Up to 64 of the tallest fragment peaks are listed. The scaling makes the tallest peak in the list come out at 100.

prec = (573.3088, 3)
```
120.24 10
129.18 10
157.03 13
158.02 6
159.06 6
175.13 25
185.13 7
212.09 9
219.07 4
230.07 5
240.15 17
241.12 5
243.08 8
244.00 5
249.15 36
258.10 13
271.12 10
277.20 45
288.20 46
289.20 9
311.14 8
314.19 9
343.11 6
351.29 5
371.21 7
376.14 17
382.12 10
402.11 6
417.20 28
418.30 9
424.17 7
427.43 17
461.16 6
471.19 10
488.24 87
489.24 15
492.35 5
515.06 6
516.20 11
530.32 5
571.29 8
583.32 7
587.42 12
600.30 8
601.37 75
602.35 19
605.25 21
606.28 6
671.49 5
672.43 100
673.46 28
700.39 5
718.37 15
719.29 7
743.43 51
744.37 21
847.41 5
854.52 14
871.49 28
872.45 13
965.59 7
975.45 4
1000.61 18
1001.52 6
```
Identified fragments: y1 +R at 175.13 | y2 +L at 288.20 | y3 +E at 417.20 | y4 +A at 488.24 | y5 +L at 601.37 | y6 +A at 672.43 | y7 +A at 743.43 | y8 +Q at 871.49 | y9 +E at 1000.61 | b2 +FE at 277.20 | b3 +V at 376.14 | b6 +ASA at 605.25 | b7 +L at 718.37 | b8 +E at 847.41 | b8^2 at 424.17 | b9 +Q at 975.45 | y1-H2O at 157.03 | y2-NH3 at 271.12 | y4-NH3 at 471.19 | y5-H2O at 583.32 | y8-H2O^2 at 427.43 | b5-H2O at 516.20 | b7-H2O at 700.39 | a2 at 249.15 | y3 iso1 at 418.30 | y4 iso1 at 489.24 | y5 iso1 at 602.35 | b6 iso1 at 606.28 | y6 iso1 at 673.46 | b7 iso1 at 719.29 | y7 iso1 at 744.37 | y8 iso1 at 872.45 | y9 iso1 at 1001.52
Proposed peptide: FEVASALEQAALAELR, very high
Modified residues: none; Chemical formula: C76H124N20O25; Precursor error: -0.0 ppm; Bond coverage: 12 of 15; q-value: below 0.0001; Protein match: citrate synthase (unknown stereospecificity) (MSMEG_5676, A0R421); Taxon: Mycolicibacterium smegmatis; Observed mass: 1716.905 Da; Residues the ladder does not order: F1-E2, A4-A6

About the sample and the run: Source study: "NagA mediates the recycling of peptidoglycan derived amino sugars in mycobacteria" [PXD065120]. Organism: Mycolicibacterium smegmatis. Recorded for this sample: material: whole cells; medium: Middlebrook 7H9; time: mid-exponential phase (OD600 0.8); genotype: nagA deletion mutant. Enzyme used for proteolysis: trypsin. Instrument used: Orbitrap Fusion. MS2 resolution: low (0.5 m/z tolerance).